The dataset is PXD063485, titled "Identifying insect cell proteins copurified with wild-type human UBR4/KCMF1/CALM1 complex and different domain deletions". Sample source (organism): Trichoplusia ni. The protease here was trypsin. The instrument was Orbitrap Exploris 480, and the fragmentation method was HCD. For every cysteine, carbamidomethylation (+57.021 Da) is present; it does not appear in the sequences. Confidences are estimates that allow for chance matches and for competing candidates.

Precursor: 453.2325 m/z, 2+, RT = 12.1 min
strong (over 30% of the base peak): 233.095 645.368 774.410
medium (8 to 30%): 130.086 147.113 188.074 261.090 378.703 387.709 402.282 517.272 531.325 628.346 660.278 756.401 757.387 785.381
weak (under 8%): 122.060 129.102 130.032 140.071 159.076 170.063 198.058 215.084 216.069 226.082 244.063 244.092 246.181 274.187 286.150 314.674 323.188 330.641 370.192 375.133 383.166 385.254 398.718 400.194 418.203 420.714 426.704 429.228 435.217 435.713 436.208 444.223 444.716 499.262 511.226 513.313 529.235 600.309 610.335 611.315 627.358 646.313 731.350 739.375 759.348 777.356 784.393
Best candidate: MENERVK, 90%
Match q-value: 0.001 | From protein: Uncharacterized protein LOC113496134 (LOC113496134, A0A7E5VRY9) | Protein positions: 282-288 | Precursor neutral mass: 904.450 Da
Assignments:
y1 147.113
y2 246.181
y3 402.282
y4 531.325
y5 645.368
y5++ 323.188
y6 774.410
y6++ 387.709
b2 261.090
b3 375.133
b5 660.278
b5++ 330.641
b6 759.348
y1-H2O 129.102
y1-NH3 130.086
y3-NH3 385.254
y4-H2O 513.313
y5-H2O 627.358
y5-NH3 628.346
y5-NH3++ 314.674
y6-H2O 756.401
y6-NH3 757.387
y6-H2O++ 378.703
a2 233.095
a6 731.350
parent-H2O++ 444.223
parent-NH3++ 444.716
EN-H2O internal 226.082
EN internal 244.092
ER internal 286.150
NER internal 400.194
NERV internal 499.262
ENER internal 529.235